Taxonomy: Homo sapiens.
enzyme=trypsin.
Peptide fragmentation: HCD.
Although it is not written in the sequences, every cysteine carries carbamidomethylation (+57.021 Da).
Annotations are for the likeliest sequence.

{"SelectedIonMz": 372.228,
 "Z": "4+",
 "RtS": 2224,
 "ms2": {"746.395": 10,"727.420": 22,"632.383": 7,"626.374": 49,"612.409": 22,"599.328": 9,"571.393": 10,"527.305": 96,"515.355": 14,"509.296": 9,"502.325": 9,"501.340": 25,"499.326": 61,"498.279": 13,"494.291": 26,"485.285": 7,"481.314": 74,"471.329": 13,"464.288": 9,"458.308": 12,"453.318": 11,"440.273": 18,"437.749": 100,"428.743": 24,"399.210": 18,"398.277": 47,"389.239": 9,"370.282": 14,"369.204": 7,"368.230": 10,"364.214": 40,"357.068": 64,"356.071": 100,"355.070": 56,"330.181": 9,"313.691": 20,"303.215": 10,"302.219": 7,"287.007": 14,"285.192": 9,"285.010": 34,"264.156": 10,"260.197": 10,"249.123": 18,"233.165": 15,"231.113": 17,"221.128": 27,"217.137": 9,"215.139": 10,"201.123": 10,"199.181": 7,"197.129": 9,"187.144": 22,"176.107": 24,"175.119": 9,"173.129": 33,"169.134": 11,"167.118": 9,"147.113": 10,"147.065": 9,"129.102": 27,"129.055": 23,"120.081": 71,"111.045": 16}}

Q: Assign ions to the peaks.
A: 147.113 [y1 +K], 303.215 [y2 +R], 440.273 [y3 +H], 527.305 [y4 +S], 264.156 [y4++], 626.374 [y5 +V], 313.691 [y5++], 727.420 [y6 +T], 364.214 [y6++], 437.749 [y7++ +F], 494.291 [y8++ +L], 285.192 [b3 +KVG], 398.277 [b4 +I], 499.326 [b5 +T], 612.409 [b6 +L], 129.102 [y1-H2O], 509.296 [y4-H2O], 428.743 [y7-H2O++], 485.285 [y8-H2O++], 481.314 [b5-H2O], 370.282 [a4], 471.329 [a5], 173.129 [int TV-CO], 187.144 [int IT-CO], 197.129 [int IT-H2O], 201.123 [int TV], 215.139 [int IT], 221.128 [int FT-CO], 231.113 [int FT-H2O], 249.123 [int FT], 120.081 [Imm-F]

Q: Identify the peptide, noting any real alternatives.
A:
  KVGITLFTVSHRK, near certain, 99%

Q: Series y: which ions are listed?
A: y1, y2, y3, y4, y5, y6, y7 and y8.

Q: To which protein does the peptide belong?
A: ATP-binding cassette sub-family D member 3 (ABCD3, P28288), residues 615 to 627.

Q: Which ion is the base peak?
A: The peak at m/z 437.749 comes from y7++, that is, the last 7 residues (FTVSHRK), charge 2+.